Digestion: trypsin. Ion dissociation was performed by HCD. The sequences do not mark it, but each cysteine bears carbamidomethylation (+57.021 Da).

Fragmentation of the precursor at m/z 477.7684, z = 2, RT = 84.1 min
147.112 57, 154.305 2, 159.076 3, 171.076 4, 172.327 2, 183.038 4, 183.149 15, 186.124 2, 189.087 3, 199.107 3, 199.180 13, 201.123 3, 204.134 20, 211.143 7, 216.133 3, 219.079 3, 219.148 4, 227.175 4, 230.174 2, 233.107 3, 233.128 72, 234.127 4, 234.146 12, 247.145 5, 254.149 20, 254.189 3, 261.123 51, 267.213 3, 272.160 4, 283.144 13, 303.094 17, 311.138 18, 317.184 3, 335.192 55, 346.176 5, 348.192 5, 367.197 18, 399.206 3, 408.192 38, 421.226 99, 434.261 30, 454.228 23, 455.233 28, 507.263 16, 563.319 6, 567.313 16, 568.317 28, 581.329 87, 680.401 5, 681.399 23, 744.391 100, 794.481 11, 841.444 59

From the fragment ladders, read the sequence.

The 2+ precursor ion, m/z 477.7684, has neutral mass 953.522 Da.

From a start of water plus a proton (19.018), the y ions read from the C-terminal end:
y1 147.112: +128.094 = K
y2 234.146: +87.034 = S
y3 335.192: +101.046 = T
y4 434.261: +99.069 = V
y5 581.329: +147.068 = F
y6 744.391: +163.062 = Y
y7 841.444: +97.053 = P
The last y ion falls 113.09 short of MH+, which corresponds to L/I

The matching sequence is IPYFVTSK, which has a calculated mass of 953.522 Da. Caveat: nothing in these steps tells L from I.

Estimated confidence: 0.99
Interpreted peaks: y1 (147.112); int(TS-H2O) (171.076); a2 (183.149); int(TS) (189.087); int(VT) (201.123); b2 (211.143); y2-H2O (216.133); int(FV-CO) (219.148); int(PY-CO) (233.128); y2 (234.146); int(FV) (247.145); int(PY) (261.123); int(YF-CO) (283.144); int(YF) (311.138); y3-H2O (317.184); y3 (335.192); int(FVT) (348.192); int(PYF) (408.192); y7(2+) (421.226); y4 (434.261); int(PYFV) (507.263); y5-H2O (563.319); y5 (581.329); y6 (744.391); y7 (841.444)
Apparently also in the isolation window: GTLLISYGK (2+), giving b2 (159.076); y2 (204.134); b3 (272.160); y3 (367.197); y4 (454.228); y5 (567.313); y6 (680.401)